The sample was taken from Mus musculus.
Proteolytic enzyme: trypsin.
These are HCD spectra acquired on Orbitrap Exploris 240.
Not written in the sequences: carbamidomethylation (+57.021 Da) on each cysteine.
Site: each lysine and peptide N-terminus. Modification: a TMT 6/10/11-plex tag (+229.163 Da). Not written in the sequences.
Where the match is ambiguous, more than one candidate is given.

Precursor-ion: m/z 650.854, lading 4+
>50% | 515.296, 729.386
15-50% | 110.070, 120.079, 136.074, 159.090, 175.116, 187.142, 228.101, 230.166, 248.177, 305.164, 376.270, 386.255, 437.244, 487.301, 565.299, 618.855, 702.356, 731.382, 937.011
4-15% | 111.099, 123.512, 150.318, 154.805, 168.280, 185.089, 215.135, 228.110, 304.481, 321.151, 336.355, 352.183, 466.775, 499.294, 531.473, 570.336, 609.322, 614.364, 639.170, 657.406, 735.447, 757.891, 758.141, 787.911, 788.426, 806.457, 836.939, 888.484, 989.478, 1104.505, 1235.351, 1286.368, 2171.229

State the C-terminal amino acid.
Arginine (R)

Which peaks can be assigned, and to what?
175.116 = y1 +R; 437.244 = y3 +VY; 565.299 = y4 +Q; 702.356 = y5 +H; 989.478 = y7 +TW; 1104.505 = y8 +D; 731.382 = y9++ +K; 386.255 = b2 +GV; 515.296 = b3 +E; 614.364 = b4 +V; 729.386 = b5 +D; 806.457 = b11++; 321.151 = y2-NH3; 487.301 = a3; 185.089 = internal PS; 110.070 = imm(H); 136.074 = imm(Y); 159.090 = imm(W); 230.166 = whole tag

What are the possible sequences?
- GVEVDPSLIKDTWHQVYR (confidence 99%)

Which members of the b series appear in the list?
b2, b3, b4, b5 and b11.